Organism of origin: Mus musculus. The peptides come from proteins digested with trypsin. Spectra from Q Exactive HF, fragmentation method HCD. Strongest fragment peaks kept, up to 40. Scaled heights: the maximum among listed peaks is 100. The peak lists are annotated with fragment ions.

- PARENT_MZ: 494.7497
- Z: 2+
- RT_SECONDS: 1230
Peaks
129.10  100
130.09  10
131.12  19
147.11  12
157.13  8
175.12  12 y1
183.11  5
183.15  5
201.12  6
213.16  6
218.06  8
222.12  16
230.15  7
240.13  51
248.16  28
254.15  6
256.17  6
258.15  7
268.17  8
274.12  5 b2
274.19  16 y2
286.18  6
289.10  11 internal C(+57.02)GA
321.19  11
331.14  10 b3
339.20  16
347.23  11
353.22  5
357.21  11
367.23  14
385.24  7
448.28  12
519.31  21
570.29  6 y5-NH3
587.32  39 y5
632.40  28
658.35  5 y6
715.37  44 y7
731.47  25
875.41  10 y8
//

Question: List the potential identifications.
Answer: LC(+57.02)GAPSEVR (prob. 0.99)
Probably co-isolated: EKVLATVTK (2+, m/z 494.81): y1 147.11, y2 248.16, b2 258.15, y3 347.23, b3 357.21, y4 448.28, y5 519.31, y6 632.40, y7 731.47